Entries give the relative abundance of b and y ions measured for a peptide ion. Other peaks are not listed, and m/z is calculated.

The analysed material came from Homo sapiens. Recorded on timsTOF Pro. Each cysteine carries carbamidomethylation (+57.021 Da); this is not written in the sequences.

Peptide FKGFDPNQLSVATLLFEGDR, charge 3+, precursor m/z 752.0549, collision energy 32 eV
276.1707  6 b2
312.1428  27 y5^2
347.1674  33 y3
425.2269  15 y7^2
467.7245  31 b8^2
476.2100  17 y4
480.2605  23 b4
524.2665  12 b9^2
567.7825  43 b10^2
595.2875  39 b5
604.3195  12 y11^2
617.3168  5 b11^2
623.2784  76 y5
652.8353  58 b12^2
703.3591  47 b13^2
724.8908  24 y13^2
736.3624  100 y6
759.9012  11 b14^2
806.3832  14 b7
816.4432  17 b15^2
849.4465  27 y7
889.9774  18 b16^2
934.4418  5 b8
950.4942  21 y8
1021.5313  5 y9
1047.5258  17 b9
1054.0446  28 y19^2
1120.5997  23 y10
1134.5579  19 b10
1207.6317  6 y11
1304.6633  5 b12
1405.7111  12 b13
1631.8792  5 b15

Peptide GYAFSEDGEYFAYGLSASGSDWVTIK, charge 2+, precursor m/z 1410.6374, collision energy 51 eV
361.2445  100 y3
439.1976  59 b4
460.3130  68 y4
646.3923  64 y5
655.2722  57 b6
761.4192  45 y6
770.2991  57 b7
827.3206  25 b8
848.4512  26 y7
905.4727  10 y8
956.3632  57 b9
992.5048  48 y9
1063.5419  40 y10
1119.4265  52 b10
1150.5739  10 y11
1263.6580  27 y12
1320.6794  57 y13
1337.5321  49 b12
1483.7427  23 y14
1500.5955  51 b13

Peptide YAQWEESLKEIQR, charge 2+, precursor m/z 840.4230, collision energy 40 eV
235.1077  59 b2
303.1775  52 y2
363.1663  50 b3
416.2616  100 y3
545.3042  54 y4
549.2456  53 b4
673.3992  32 y5
678.2882  20 b5
786.4832  46 y6
873.5153  22 y7
894.3629  10 b7
1002.5579  34 y8
1007.4469  50 b8
1131.6005  26 y9
1317.6797  22 y10

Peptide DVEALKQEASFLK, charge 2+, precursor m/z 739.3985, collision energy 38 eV
215.1026  35 b2
260.1969  37 y2
344.1452  34 b3
407.2653  5 y3
415.1823  100 b4
494.2973  6 y4
528.2664  51 b5
565.3344  27 y5
656.3614  24 b6
694.3770  40 y6
784.4199  42 b7
822.4356  30 y7
913.4625  26 b8
950.5306  39 y8
1063.6146  21 y9
1071.5317  13 b10
1134.6517  5 y10
1218.6001  25 b11
1263.6943  6 y11
1331.6842  13 b12

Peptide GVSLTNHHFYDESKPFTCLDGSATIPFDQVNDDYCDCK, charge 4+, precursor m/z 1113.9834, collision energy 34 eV
307.1435  55 y2
422.1704  9 y3
545.1842  44 y8^2
582.2010  89 y4
594.7184  74 y9^2
636.2938  17 b11^2
716.2612  17 y11^2
744.3311  19 b13^2
745.2644  46 y5
808.3786  25 b14^2
838.3218  100 y13^2
860.2913  44 y6
894.8638  22 y14^2
930.4392  20 b16^2
975.3182  38 y7
1089.3612  64 y8
1110.4464  41 y19^2
1117.5204  9 b19^2
1175.0338  24 b20^2
1188.4296  32 y9
1203.5446  57 b21^2
1282.5792  60 b23^2
1316.4882  9 y10
1333.1030  11 b24^2
1389.6450  24 b25^2
1419.5883  32 y24^2
1675.6364  43 y13

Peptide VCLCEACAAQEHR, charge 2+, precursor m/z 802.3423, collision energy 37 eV
260.1064  50 b2
312.1779  64 y2
373.1904  46 b3
441.2205  27 y3
533.2211  38 b4
569.2791  81 y4
640.3162  67 y5
662.2637  54 b5
711.3533  56 y6
733.3008  22 b6
871.3839  100 y7
942.4210  43 y8
964.3685  42 b8
1071.4636  19 y9
1231.4943  96 y10

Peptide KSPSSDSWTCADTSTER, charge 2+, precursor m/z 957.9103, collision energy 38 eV
593.2889  55 y5
602.2780  74 b6
689.3101  32 b7
875.3893  100 b8
1322.5317  58 b12

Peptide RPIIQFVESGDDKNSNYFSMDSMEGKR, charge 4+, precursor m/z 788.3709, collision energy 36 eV
303.2139  12 y2
304.6976  25 b5^2
310.6629  20 y5^2
354.1789  14 y6^2
360.2354  12 y3
367.2452  13 b3
378.2318  21 b6^2
411.6924  14 y7^2
427.7660  12 b7^2
477.2126  4 y8^2
480.3293  31 b4
489.2780  20 y4
492.2873  27 b8^2
520.7286  18 y9^2
535.8033  18 b9^2
594.2628  33 y10^2
608.3879  32 b5
620.3185  36 y5
675.7945  16 y11^2
707.3505  41 y6
755.4563  41 b6
822.3774  100 y7
833.3534  6 y14^2
843.9259  7 b15^2
854.5247  18 b7
897.4009  16 y15^2
900.9474  23 b16^2
953.4179  6 y8
954.9144  7 y16^2
982.4791  18 b17^2
983.5673  3 b8
1040.4500  31 y9
1040.9386  14 y18^2
1056.0133  22 b18^2
1070.5994  3 b9
1084.4546  17 y19^2
1099.5293  14 b19^2
1127.6207  6 b10
1148.9758  35 y20^2
1187.5183  14 y10
1222.5630  6 b21^2
1350.5817  6 y11
1357.6747  4 b12

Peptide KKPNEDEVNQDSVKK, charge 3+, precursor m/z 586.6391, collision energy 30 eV
257.1972  84 b2
275.2078  32 y2
288.6712  96 y5^2
356.6848  42 b6^2
409.7220  60 y7^2
421.2061  59 b7^2
459.2562  86 y8^2
461.3082  64 y4
470.7404  44 b8^2
527.7618  52 b9^2
576.3351  46 y5
581.2910  52 y10^2
597.3355  25 b5
645.8123  47 y11^2
649.3046  95 b11^2
692.8206  62 b12^2
702.8337  86 y12^2
704.3937  34 y6
712.3624  29 b6
742.3548  32 b13^2
751.3601  100 y13^2
806.4023  32 b14^2
815.4076  36 y14^2
818.4366  28 y7
841.4050  89 b7
917.5051  45 y8
940.4734  25 b8
1046.5476  26 y9
1290.6172  26 y11

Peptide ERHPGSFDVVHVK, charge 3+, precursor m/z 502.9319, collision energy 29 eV
246.1812  9 y2
260.6350  14 b4^2
286.1510  51 b2
289.1457  8 b5^2
291.1921  9 y5^2
332.6617  21 b6^2
383.2401  35 y3
406.1959  10 b7^2
423.2099  100 b3
463.7094  68 b8^2
465.7558  4 y8^2
482.3085  30 y4
513.2436  32 b9^2
520.2626  3 b4
542.7929  33 y10^2
562.7778  10 b10^2
577.2841  15 b5
581.3770  29 y5
611.3224  7 y11^2
631.3073  8 b11^2
664.3162  25 b6
680.8415  7 b12^2
696.4039  26 y6
811.3846  9 b7
843.4723  10 y7
926.4115  26 b8
930.5043  9 y8
987.5258  16 y9
1025.4800  9 b9
1084.5786  2 y10
1124.5483  10 b10